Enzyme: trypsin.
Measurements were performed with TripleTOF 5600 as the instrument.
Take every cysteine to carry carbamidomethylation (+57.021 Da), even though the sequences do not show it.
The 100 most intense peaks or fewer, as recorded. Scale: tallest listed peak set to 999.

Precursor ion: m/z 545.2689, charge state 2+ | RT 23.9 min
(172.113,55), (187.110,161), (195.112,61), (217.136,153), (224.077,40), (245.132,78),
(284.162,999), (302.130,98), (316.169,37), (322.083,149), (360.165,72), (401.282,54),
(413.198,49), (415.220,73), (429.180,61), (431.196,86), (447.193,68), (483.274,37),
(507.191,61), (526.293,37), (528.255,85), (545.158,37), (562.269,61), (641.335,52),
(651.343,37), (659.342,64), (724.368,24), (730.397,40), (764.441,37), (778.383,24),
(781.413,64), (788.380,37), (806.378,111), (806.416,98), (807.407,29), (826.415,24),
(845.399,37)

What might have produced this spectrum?
MIDSVLM(ox)PPA, probability 99%

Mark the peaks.
187.110 (y2), 195.112 (PP internal), 217.136 (a2), 245.132 (b2), 284.162 (y3), 360.165 (b3), 415.220 (IDSV internal), 429.180 (b4-H2O), 431.196 (y4), 447.193 (b4), 528.255 (b5-H2O), 641.335 (b6-H2O), 659.342 (b6), 778.383 (a7), 781.413 (y8-CH4SO), 788.380 (b7-H2O), 806.378 (b7), 845.399 (y8)

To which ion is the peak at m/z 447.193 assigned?
It is b4 at m/z 447.193: the first 4 residues (MIDS), charge 1+.

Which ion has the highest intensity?
The m/z 284.162 peak is y3, meaning the last 3 residues (PPA), charge 1+.

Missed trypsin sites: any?
The peptide contains none.

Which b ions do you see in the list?
b2, b3, b4, b6 and b7.